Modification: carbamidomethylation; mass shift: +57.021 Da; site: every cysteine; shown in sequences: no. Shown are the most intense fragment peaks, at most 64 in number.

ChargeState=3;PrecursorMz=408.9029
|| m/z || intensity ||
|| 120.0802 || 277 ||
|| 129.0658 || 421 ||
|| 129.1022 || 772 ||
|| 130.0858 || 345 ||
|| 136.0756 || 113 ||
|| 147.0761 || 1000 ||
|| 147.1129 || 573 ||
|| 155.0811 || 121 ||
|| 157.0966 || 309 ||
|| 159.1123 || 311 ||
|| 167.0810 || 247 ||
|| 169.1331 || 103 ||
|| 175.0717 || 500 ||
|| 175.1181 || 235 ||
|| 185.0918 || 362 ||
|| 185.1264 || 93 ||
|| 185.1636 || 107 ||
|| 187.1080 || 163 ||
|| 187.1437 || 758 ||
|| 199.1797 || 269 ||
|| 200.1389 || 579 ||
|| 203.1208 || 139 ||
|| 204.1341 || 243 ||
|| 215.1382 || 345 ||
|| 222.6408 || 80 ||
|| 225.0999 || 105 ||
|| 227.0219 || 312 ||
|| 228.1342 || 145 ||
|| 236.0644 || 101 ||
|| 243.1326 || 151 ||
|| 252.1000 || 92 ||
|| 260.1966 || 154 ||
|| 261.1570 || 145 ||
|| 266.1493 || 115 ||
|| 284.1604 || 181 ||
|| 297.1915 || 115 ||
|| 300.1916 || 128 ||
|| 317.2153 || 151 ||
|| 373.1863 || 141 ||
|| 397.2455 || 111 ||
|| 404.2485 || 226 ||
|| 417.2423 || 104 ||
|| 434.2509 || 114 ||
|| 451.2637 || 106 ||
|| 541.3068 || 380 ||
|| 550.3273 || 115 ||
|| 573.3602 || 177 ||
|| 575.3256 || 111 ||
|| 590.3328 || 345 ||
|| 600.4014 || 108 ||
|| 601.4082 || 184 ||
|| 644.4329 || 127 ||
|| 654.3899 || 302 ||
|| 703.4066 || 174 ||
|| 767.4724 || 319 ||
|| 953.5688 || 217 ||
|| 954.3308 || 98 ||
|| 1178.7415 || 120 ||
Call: SSPSVLIHSLGK
P(correct): 99%
Modifications: none
Elemental formula: C54H93N15O17
Calculated monoisotopic mass: 1223.6874 Da
Precursor mass error: -0.4 ppm
Matched intensity: 44%
Bonds covered: 9 of 11
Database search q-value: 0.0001
From protein: Ankycorbin (RAI14, Q9P0K7)
Protein positions: 411-422
Protein's organism: Homo sapiens
Observed mass: 1223.687 Da
Stretches of unproven order: S4-V5
Fragment assignments:
* 147.08 = a_2
* 129.10 = y_1-H2O
* 147.11 = y_1
* 175.07 = b_2
* 541.31 = y_5
* 130.09 = y_1-NH3
* 767.47 = y_7
* 159.11 = y_3 2+
* 654.39 = y_6
* 204.13 = y_2
* 404.25 = y_4
* 953.57 = y_9
* 284.16 = internal-PSV
* 187.11 = y_2-NH3
* 317.22 = y_3
* 300.19 = y_3-NH3
* 266.15 = internal-PSV-H2O
* 397.25 = internal-PSVL
* 451.26 = internal-LIHS

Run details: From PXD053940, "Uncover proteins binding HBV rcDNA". The material is from Homo sapiens. The sample: strain: HepG2-NTCP-K7; material: cell extract; time: 5 min; extract: streptavidin bead pull-down, urea elution. The digestion used trypsin. Setup: Orbitrap Exploris 480, HCD.